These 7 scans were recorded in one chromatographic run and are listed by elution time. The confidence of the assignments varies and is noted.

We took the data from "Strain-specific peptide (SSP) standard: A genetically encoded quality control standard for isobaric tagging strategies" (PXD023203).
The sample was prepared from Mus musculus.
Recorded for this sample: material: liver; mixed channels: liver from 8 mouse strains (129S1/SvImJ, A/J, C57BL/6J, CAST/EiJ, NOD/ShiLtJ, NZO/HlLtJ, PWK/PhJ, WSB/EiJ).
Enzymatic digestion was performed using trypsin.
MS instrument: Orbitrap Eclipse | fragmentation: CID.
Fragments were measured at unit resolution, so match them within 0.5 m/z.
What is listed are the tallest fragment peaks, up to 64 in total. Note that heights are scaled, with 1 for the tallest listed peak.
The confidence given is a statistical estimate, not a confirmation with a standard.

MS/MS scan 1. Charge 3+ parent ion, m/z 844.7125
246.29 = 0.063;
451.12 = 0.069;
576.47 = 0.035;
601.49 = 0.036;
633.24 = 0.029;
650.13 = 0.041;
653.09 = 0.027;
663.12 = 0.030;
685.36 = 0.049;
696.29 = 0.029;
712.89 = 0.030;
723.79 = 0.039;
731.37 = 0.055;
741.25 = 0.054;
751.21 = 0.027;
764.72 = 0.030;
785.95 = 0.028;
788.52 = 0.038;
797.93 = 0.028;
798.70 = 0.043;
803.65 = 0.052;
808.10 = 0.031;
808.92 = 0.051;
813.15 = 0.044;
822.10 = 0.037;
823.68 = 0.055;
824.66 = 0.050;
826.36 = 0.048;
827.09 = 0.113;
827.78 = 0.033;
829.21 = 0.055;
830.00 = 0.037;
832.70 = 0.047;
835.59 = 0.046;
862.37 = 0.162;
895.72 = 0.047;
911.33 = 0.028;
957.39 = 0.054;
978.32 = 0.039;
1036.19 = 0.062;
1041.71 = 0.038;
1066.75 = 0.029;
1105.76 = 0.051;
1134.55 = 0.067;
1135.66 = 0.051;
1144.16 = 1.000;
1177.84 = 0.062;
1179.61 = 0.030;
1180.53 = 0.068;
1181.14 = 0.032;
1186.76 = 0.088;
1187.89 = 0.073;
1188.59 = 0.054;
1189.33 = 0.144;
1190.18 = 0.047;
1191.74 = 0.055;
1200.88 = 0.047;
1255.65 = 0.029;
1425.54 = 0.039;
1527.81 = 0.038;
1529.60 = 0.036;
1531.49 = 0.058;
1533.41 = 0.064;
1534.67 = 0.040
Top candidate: [TMTpro]-EQAGGDATENFEDVGHSTDAR with a sodium ion in place of a proton (+21.982 Da); the site is not settled, probability 40%
Peak identities: 1144.16 [b19²⁺], 862.37 [b6], 827.09 [y15-H2O²⁺], 246.29 [y2], 957.39 [y9], 685.36 [y12²⁺], 788.52 [b12²⁺], 1179.61 [b20²⁺], 712.89 [b11²⁺], 1255.65 [y11], 633.24 [b3]

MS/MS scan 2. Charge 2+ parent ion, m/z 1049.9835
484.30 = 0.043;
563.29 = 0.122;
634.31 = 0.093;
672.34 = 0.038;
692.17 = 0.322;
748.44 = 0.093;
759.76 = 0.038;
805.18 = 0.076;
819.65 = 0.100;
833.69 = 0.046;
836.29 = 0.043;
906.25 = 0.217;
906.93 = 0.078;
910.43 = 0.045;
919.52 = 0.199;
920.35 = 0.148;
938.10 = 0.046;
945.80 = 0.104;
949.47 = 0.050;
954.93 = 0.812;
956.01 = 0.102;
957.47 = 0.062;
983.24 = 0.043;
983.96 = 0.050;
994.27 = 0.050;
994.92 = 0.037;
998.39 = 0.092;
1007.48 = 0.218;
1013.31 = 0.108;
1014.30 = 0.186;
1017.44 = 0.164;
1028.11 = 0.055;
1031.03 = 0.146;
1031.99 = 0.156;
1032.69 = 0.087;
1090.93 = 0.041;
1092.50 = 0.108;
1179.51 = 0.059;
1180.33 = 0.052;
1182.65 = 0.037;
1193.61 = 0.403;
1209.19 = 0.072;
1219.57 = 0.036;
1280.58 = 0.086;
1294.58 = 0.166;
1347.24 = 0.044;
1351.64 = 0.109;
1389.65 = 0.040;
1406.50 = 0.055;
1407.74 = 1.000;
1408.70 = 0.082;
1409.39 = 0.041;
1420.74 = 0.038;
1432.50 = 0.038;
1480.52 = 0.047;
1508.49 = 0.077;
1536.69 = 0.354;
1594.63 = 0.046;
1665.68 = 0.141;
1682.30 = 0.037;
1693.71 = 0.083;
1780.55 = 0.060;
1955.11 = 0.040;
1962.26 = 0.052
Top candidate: [TMTpro]-TVENATSGETLEEN[Deamidated]GAGD, probability 98%
Modified residues: a TMTpro tag on the N-terminus and deamidation on N14; Monoisotopic mass: 2097.9511 Da; Precursor error: +0.7 ppm; Cleavages seen: 12 of 17; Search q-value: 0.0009; Organism: Mus musculus
Peak identities: 1407.74 [b11], 1193.61 [b9], 1536.69 [b12], 692.17 [y7], 1007.48 [b7], 906.25 [y9], 1294.58 [b10], 1017.44 [y10-H2O], 1665.68 [b13], 563.29 [y6], 1351.64 [y14], 1092.50 [y11], 819.65 [b5], 634.31 [b3], 748.44 [b4], 1280.58 [y13], 1693.71 [y17], 1408.70 [b11 isotope], 805.18 [y8], 1179.51 [y12], 1180.33 [y12 isotope], 1594.63 [y16], 1389.65 [b11-H2O]

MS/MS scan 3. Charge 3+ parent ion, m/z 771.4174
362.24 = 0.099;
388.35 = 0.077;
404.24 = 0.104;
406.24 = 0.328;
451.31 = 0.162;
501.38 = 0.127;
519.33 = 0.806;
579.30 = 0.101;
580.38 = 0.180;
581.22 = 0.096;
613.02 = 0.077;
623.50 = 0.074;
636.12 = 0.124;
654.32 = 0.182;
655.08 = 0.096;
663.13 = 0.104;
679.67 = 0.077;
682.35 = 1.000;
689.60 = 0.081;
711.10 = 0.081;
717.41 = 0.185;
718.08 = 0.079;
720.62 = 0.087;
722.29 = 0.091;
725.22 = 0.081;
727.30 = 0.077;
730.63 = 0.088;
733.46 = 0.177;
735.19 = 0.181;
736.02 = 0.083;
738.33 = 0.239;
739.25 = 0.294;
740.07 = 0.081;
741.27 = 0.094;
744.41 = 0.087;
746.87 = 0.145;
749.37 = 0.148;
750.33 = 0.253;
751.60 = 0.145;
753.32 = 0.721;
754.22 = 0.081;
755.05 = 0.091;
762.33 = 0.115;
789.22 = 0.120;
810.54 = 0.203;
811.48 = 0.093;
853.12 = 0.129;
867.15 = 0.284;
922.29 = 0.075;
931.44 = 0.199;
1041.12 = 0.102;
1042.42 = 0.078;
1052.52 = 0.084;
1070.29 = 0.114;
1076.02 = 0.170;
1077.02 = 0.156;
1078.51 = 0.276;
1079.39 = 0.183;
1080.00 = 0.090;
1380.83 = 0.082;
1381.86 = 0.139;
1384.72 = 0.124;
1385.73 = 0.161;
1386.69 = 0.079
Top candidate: [TMTpro]-RPQPEEGATYEGIQ[Deamidated]K[TMTpro], probability 55%
Peak identities: 867.15 [b13²⁺], 750.33 [y4], 810.54 [b12²⁺], 931.44 [b14²⁺], 717.41 [b10²⁺], 580.38 [y2], 733.46 [y4-NH3], 451.31 [y1], 1042.42 [y6], 922.29 [b14-H2O²⁺]

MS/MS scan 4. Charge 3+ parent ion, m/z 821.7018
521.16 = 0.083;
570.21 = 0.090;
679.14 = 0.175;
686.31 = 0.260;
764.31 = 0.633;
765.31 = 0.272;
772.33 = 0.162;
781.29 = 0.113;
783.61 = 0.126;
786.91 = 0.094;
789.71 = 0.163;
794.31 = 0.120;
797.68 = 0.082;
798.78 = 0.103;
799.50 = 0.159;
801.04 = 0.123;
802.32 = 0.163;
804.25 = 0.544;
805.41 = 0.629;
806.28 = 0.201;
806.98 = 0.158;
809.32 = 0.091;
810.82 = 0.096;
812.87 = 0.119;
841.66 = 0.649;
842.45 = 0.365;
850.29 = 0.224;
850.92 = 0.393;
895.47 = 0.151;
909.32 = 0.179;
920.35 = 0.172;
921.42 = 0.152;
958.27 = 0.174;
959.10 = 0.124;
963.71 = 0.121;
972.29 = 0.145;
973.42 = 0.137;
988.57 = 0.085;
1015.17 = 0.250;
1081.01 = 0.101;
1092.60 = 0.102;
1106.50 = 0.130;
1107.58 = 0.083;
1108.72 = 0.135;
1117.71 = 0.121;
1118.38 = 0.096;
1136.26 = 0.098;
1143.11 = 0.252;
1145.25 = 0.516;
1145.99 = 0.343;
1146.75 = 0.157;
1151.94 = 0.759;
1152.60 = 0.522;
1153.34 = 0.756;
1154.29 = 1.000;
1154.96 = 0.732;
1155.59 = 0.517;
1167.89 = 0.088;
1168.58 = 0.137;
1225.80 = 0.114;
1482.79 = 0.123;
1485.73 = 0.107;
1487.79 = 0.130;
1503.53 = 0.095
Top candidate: [TMTpro]-SEQDQAENEGEDSAVLMER with a sodium ion in place of a proton (+21.982 Da) (unlocalised), probability 40%
Peak identities: 764.31 [b4], 805.41 [y7], 1145.25 [b18²⁺], 765.31 [b4 isotope], 686.31 [y12²⁺], 1015.17 [b16²⁺], 850.29 [y15²⁺], 806.28 [y7 isotope], 909.32 [b14²⁺], 679.14 [b9²⁺], 958.27 [b15²⁺], 920.35 [y8], 772.33 [b11²⁺], 972.29 [y17²⁺], 1106.50 [y10], 1092.60 [b7], 521.16 [b2], 1107.58 [y10 isotope]

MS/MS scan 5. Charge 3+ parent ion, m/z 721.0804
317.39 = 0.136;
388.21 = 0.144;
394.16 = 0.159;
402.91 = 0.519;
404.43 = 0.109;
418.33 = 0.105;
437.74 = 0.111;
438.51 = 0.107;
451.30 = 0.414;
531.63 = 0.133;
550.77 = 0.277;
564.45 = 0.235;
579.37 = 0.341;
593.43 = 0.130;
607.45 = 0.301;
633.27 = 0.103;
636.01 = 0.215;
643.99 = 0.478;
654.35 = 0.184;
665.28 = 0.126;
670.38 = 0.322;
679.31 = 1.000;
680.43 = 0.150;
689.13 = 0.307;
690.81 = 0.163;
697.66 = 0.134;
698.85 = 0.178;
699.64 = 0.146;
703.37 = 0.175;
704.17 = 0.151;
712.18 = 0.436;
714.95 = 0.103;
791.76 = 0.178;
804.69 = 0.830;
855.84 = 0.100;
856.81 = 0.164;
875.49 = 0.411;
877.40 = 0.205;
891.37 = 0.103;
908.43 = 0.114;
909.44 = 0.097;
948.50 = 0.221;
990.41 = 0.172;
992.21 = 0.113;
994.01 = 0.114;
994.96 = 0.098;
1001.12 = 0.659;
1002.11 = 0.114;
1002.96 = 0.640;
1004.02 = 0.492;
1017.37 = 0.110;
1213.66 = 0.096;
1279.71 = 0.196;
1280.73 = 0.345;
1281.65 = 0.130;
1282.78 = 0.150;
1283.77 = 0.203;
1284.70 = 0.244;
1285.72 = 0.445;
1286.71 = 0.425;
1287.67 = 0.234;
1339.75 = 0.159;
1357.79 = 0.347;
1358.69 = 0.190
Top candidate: [TMTpro]-RGDLEPQLGSPQQK[TMTpro], probability 99%
Modified residues: a TMTpro tag on the N-terminus and a TMTpro tag on K14; Monoisotopic mass: 2160.2148 Da; Precursor error: +2.1 ppm; Cleavages seen: 8 of 13; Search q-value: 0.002; Organism: Mus musculus
Peak identities: 679.31 [b10²⁺], 402.91 [y4²⁺], 643.99 [y9²⁺], 451.30 [y1], 875.49 [b5], 1357.79 [b10], 579.37 [y2], 670.38 [b10-H2O²⁺], 607.45 [b8²⁺], 550.77 [b7²⁺], 948.50 [y6], 636.01 [b9²⁺], 1358.69 [b10 isotope], 1339.75 [b10-H2O], 317.39 [b3²⁺], 531.63 [y7²⁺], 633.27 [b3], 891.37 [y5], 855.84 [b13²⁺], 1213.66 [b8]

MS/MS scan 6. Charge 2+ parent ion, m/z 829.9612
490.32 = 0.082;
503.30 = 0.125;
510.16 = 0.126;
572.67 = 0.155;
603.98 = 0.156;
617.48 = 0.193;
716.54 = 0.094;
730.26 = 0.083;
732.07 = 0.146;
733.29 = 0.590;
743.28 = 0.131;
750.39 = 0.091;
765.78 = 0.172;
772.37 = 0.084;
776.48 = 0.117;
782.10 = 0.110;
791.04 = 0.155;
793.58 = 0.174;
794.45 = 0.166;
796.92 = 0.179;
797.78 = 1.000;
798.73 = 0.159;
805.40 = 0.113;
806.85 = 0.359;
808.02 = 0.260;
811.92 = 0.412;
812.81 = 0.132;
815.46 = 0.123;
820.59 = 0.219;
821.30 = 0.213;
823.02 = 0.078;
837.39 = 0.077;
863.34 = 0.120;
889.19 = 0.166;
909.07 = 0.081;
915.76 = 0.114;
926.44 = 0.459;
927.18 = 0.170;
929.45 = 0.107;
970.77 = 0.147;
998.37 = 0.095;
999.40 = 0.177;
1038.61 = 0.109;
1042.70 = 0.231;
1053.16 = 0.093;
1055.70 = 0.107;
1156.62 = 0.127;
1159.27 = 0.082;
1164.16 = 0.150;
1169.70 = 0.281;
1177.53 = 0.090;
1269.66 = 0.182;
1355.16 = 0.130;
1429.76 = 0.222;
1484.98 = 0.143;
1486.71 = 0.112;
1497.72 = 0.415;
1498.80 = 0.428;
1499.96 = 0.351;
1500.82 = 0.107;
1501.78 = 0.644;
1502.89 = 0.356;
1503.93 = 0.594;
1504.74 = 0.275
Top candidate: [TMTpro]-GQNQ[Deamidated]PVLNITNR, probability 98%
Modified residues: a TMTpro tag on the N-terminus and deamidation on Q4; Monoisotopic mass: 1657.9072 Da; Precursor error: +0.4 ppm; Cleavages seen: 8 of 11; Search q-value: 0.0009; Organism: Mus musculus
Peak identities: 733.29 [b4], 926.44 [y8], 1169.70 [y10], 1042.70 [b7], 821.30 [parent-H2O²⁺], 617.48 [y5], 1269.66 [b9], 1484.98 [b11], 1156.62 [b8], 503.30 [y4], 1038.61 [y9-NH3], 929.45 [b6], 1055.70 [y9], 730.26 [y6], 490.32 [b2]

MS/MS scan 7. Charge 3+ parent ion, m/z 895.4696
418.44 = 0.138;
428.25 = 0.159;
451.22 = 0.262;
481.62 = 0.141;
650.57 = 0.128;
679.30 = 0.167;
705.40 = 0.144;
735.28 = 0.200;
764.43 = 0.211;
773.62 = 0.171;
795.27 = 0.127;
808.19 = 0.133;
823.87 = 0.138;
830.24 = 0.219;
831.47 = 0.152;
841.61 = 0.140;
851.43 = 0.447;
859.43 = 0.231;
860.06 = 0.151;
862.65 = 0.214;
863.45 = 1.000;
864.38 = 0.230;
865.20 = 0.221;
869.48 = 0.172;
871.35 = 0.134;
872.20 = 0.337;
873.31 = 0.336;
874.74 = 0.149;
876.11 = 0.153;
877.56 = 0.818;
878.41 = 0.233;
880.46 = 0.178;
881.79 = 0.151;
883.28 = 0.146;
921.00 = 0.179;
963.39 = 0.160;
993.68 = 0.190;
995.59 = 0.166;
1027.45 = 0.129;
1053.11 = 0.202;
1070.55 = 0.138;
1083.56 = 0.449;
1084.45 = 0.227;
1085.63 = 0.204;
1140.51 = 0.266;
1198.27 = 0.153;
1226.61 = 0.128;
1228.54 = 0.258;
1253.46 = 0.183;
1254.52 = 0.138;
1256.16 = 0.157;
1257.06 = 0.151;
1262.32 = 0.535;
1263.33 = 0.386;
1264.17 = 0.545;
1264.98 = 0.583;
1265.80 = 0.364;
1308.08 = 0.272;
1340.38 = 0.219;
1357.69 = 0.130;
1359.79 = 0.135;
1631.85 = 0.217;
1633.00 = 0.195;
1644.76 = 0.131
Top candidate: [TMTpro]-TIPAALQAQESTEGPGTGQDRPR, probability 80%
Peak identities: 1083.56 [y21²⁺], 851.43 [b14²⁺], 1140.51 [y22²⁺], 869.48 [y8-NH3], 679.30 [y13²⁺], 428.25 [y3], 1198.27 [b21-H2O²⁺], 1070.55 [b8], 808.19 [y15²⁺], 1644.76 [b13], 1357.69 [y13]